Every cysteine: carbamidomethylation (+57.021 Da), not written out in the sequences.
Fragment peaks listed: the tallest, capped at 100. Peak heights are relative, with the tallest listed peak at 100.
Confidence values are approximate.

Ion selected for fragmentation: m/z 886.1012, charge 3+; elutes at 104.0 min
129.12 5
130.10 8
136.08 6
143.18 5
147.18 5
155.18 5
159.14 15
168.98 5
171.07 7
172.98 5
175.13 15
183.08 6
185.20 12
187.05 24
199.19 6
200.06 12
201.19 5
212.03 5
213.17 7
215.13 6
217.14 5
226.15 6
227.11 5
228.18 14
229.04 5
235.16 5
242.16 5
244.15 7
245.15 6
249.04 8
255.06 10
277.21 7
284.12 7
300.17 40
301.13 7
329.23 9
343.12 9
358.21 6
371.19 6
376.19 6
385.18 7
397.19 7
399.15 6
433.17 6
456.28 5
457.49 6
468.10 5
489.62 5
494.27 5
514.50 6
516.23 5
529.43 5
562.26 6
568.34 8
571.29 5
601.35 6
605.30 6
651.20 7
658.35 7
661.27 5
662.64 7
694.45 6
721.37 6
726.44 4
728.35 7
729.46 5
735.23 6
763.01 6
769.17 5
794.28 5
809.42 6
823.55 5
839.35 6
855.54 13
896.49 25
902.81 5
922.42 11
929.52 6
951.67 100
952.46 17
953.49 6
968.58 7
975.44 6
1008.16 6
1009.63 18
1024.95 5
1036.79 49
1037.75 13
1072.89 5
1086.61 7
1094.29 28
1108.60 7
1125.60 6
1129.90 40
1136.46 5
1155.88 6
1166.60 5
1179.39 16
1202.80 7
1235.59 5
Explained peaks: 175.13 y1, 494.27 y3, 922.42 y7, 951.67 y16++, 1036.79 y18++, 1094.29 y19++, 1129.90 y20++, 1179.39 y21++, 1235.59 y22++, 187.05 b2, 300.17 b3, 399.15 b4, 200.06 b4++, 605.30 y4-H2O, 159.14 a2, 136.08 Y immonium
ID: DALVADGIPFTSFAVDDVEAEYRR
Reliability: 99%
PTMs: none
Calculated monoisotopic mass: 2655.2817 Da
Error: +0.0 ppm
Cleavages seen: 9 of 23
Source protein: Glyoxalase/bleomycin resistance protein/dioxygenase (MSMEI_5528, I7FSY6)
Protein positions: 68-91
Protein's organism: Mycolicibacterium smegmatis
Precursor neutral mass: 2655.282 Da

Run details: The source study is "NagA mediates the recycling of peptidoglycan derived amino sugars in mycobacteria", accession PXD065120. This sample is of Mycolicibacterium smegmatis origin. Experimental condition: material: whole cells; medium: Middlebrook 7H9; time: mid-exponential phase (OD600 0.8); genotype: nagA deletion mutant. The proteins underwent trypsin digestion. Which instrument? Orbitrap Fusion. MS2 resolution: low (0.5 m/z tolerance).